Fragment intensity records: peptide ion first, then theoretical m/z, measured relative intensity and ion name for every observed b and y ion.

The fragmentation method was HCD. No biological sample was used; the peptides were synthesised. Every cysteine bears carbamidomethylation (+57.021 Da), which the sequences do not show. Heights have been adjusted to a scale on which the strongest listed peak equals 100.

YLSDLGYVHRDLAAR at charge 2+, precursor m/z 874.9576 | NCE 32
1) 175.119 | 26 (y1)
2) 246.156 | 2 (y2)
3) 277.155 | 8 (b2)
4) 317.193 | 2 (y3)
5) 430.277 | 43 (y4)
6) 479.214 | 4 (b4)
7) 545.304 | 5 (y5)
8) 550.802 | 2 (y9^2)
9) 579.312 | 5 (y10^2)
10) 635.854 | 100 (y11^2)
11) 693.368 | 2 (y12^2)
12) 736.884 | 3 (y13^2)
13) 752.383 | 2 (b13^2)
14) 787.902 | 2 (b14^2)
15) 1204.611 | 2 (b10)
16) 1319.638 | 18 (b11)
17) 1574.796 | 6 (b14)

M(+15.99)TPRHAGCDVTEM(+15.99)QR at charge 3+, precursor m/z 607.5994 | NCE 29
1) 249.090 | 15 (b2)
2) 384.185 | 13 (b7^2)
3) 450.213 | 26 (y3)
4) 464.200 | 17 (b8^2)
5) 521.713 | 83 (b9^2)
6) 571.247 | 47 (b10^2)
7) 579.255 | 17 (y4)
8) 639.303 | 17 (b5)
9) 680.303 | 87 (y5)
10) 686.293 | 14 (b12^2)
11) 779.372 | 28 (y6)
12) 786.854 | 100 (y13^2)
13) 894.399 | 23 (y7)
14) 1111.451 | 13 (y9)

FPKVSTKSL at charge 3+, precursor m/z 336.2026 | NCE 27
1) 132.102 | 6 (y1)
2) 219.134 | 15 (y2)
3) 224.642 | 1 (y4^2)
4) 245.128 | 2 (b2)
5) 268.158 | 1 (y5^2)
6) 280.166 | 1 (b5^2)
7) 347.229 | 9 (y3)
8) 373.223 | 7 (b3)
9) 381.740 | 20 (y7^2)
10) 394.737 | 1 (b7^2)
11) 430.266 | 100 (y8^2)
12) 438.253 | 2 (b8^2)
13) 448.277 | 9 (y4)
14) 472.292 | 2 (b4)
15) 535.309 | 22 (y5)
16) 559.324 | 1 (b5)
17) 634.377 | 37 (y6)
18) 660.372 | 1 (b6)
19) 762.472 | 13 (y7)

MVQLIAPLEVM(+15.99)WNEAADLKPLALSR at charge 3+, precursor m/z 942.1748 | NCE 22
1) 175.119 | 1 (y1)
2) 231.116 | 3 (b2)
3) 359.175 | 25 (b3)
4) 472.259 | 34 (b4)
5) 585.343 | 39 (b5)
6) 656.380 | 40 (b6)
7) 897.588 | 3 (y8)
8) 915.483 | 5 (y16^2)
9) 980.004 | 2 (y17^2)
10) 1085.058 | 100 (b19^2)
11) 1085.072 | 100 (y19^2)
12) 1120.591 | 79 (y20^2)
13) 1177.133 | 24 (y21^2)
14) 1233.675 | 13 (y22^2)
15) 1297.704 | 2 (y23^2)

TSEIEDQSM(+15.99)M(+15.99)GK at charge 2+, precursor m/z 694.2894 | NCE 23
1) 189.087 | 17 (b2)
2) 204.134 | 12 (y2)
3) 318.130 | 58 (b3)
4) 351.170 | 14 (y3)
5) 431.214 | 37 (b4)
6) 498.205 | 12 (y4)
7) 535.728 | 12 (y9^2)
8) 560.256 | 27 (b5)
9) 585.237 | 32 (y5)
10) 600.250 | 40 (y10^2)
11) 643.766 | 13 (y11^2)
12) 675.283 | 14 (b6)
13) 713.296 | 19 (y6)
14) 803.342 | 8 (b7)
15) 828.323 | 64 (y7)
16) 957.365 | 100 (y8)
17) 1070.449 | 36 (y9)
18) 1199.492 | 13 (y10)

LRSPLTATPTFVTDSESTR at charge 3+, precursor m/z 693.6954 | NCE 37
1) 175.119 | 48 (y1)
2) 270.192 | 10 (b2)
3) 276.167 | 7 (y2)
4) 334.708 | 5 (b6^2)
5) 357.224 | 8 (b3)
6) 363.199 | 16 (y3)
7) 370.227 | 9 (b7^2)
8) 420.751 | 8 (b8^2)
9) 492.241 | 12 (y4)
10) 567.361 | 16 (b5)
11) 579.273 | 74 (y5)
12) 668.409 | 22 (b6)
13) 694.300 | 39 (y6)
14) 739.446 | 37 (b7)
15) 795.348 | 100 (y7)
16) 840.494 | 54 (b8)
17) 894.416 | 54 (y8)
18) 1038.594 | 16 (b10)
19) 1041.485 | 41 (y9)
20) 1142.532 | 22 (y10)
21) 1185.663 | 12 (b11)
22) 1239.585 | 31 (y11)

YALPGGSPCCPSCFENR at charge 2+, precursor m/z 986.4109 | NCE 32
1) 175.119 | 7 (y1)
2) 235.108 | 43 (b2)
3) 289.162 | 15 (y2)
4) 348.192 | 4 (b3)
5) 418.204 | 6 (y3)
6) 535.213 | 1 (y8^2)
7) 565.273 | 8 (y4)
8) 615.228 | 2 (y9^2)
9) 646.320 | 3 (b7)
10) 663.755 | 43 (y10^2)
11) 707.271 | 4 (y11^2)
12) 725.304 | 6 (y5)
13) 812.336 | 6 (y6)
14) 812.819 | 100 (y14^2)
15) 869.361 | 7 (y15^2)
16) 909.388 | 70 (y7)
17) 1069.419 | 29 (y8)
18) 1229.450 | 13 (y9)
19) 1326.502 | 89 (y10)
20) 1413.534 | 10 (y11)
21) 1470.556 | 9 (y12)
22) 1527.577 | 17 (y13)
23) 1624.630 | 45 (y14)

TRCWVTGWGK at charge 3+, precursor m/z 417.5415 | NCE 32
1) 147.113 | 27 (y1)
2) 204.134 | 73 (y2)
3) 258.156 | 23 (b2)
4) 274.645 | 5 (y5^2)
5) 302.637 | 14 (b4^2)
6) 352.171 | 1 (b5^2)
7) 390.214 | 35 (y3)
8) 402.695 | 3 (b6^2)
9) 418.187 | 39 (b3)
10) 447.235 | 48 (y4)
11) 548.283 | 100 (y5)
12) 575.285 | 6 (y9^2)
13) 604.266 | 67 (b4)
14) 647.351 | 7 (y6)
15) 703.334 | 10 (b5)

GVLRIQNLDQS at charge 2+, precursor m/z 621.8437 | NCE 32
1) 106.050 | 4 (y1)
2) 157.097 | 8 (b2)
3) 234.108 | 18 (y2)
4) 270.181 | 3 (b3)
5) 270.187 | 3 (b5^2)
6) 334.216 | 2 (b6^2)
7) 349.135 | 6 (y3)
8) 391.238 | 10 (b7^2)
9) 426.282 | 21 (b4)
10) 447.780 | 7 (b8^2)
11) 462.219 | 1 (y4)
12) 505.293 | 4 (b9^2)
13) 539.366 | 15 (b5)
14) 569.322 | 1 (b10^2)
15) 576.262 | 1 (y5)
16) 667.425 | 51 (b6)
17) 781.468 | 68 (b7)
18) 894.552 | 43 (b8)
19) 973.506 | 4 (y8)
20) 1009.579 | 100 (b9)
21) 1086.590 | 5 (y9)
22) 1137.637 | 2 (b10)

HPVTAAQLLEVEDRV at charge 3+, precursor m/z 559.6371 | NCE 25
1) 118.086 | 10 (y1)
2) 235.119 | 2 (b2)
3) 274.187 | 4 (y2)
4) 289.158 | 9 (b6^2)
5) 309.166 | 3 (y5^2)
6) 353.188 | 28 (b7^2)
7) 373.688 | 5 (y6^2)
8) 389.214 | 15 (y3)
9) 409.730 | 49 (b8^2)
10) 430.230 | 11 (y7^2)
11) 466.272 | 28 (b9^2)
12) 486.772 | 5 (y8^2)
13) 506.272 | 11 (b5)
14) 518.257 | 40 (y4)
15) 530.793 | 8 (b10^2)
16) 550.801 | 5 (y9^2)
17) 577.309 | 17 (b6)
18) 617.325 | 61 (y5)
19) 705.368 | 78 (b7)
20) 746.368 | 100 (y6)
21) 780.412 | 8 (b14^2)
22) 818.452 | 69 (b8)
23) 859.452 | 41 (y7)
24) 931.536 | 8 (b9)
25) 972.536 | 14 (y8)
26) 1060.579 | 8 (b10)

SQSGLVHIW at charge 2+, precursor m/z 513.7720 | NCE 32
1) 205.097 | 37 (y1)
2) 216.098 | 100 (b2)
3) 303.130 | 11 (b3)
4) 318.181 | 15 (y2)
5) 355.185 | 1 (b7^2)
6) 360.151 | 1 (b4)
7) 406.227 | 1 (y7^2)
8) 455.240 | 57 (y3)
9) 473.235 | 3 (b5)
10) 554.309 | 21 (y4)
11) 667.393 | 6 (y5)
12) 709.363 | 7 (b7)
13) 724.414 | 23 (y6)
14) 811.446 | 75 (y7)